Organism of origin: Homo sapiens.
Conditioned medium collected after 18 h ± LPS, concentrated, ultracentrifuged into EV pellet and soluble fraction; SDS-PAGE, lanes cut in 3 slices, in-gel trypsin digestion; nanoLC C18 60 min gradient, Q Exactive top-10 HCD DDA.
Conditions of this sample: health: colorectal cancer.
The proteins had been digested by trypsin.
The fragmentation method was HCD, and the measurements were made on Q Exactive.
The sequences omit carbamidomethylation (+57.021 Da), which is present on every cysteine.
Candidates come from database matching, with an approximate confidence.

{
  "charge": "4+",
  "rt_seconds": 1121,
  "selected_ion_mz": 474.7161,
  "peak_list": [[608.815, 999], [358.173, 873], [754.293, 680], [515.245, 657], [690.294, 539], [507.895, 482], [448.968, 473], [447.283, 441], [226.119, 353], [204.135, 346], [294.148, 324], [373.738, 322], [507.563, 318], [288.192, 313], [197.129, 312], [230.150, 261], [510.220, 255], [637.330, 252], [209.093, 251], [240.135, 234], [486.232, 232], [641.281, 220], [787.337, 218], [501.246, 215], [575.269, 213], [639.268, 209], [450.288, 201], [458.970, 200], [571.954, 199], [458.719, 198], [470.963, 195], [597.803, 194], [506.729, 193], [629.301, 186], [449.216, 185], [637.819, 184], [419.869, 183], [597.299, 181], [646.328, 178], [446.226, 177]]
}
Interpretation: NKDEKYNHIDESEM(+15.99)K - 99%
Elemental formula: C78H122N22O31S
Calculated monoisotopic mass: 1894.8367 Da
Error: -0.7 ppm
Intensity explained: 47%
Backbone bonds with an ion: 7 of 14
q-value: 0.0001
From protein: Heat shock protein 105 kDa (HSPH1, Q92598)
Observed mass: 1894.835 Da
Order not fixed by the main ion series: N1-D3, E4-K5, Y6-H8, S12-E13, M14-K15
Peak annotations: 358.173 = b3, 754.293 = y6, 515.245 = b8++, 690.294 = y6-CH4SO, 226.119 = b2-NH3, 294.148 = y2, 230.150 = y2-CH4SO, 510.220 = y4, 641.281 = y10++, 575.269 = y5-CH4SO, 639.268 = y5, 458.970 = p-CH4SO++++ M+1, 458.719 = p-CH4SO++++, 506.729 = b8-NH3++, 629.301 = b10++, 419.869 = b10+++, 597.299 = b5-H2O, 446.226 = y4-CH4SO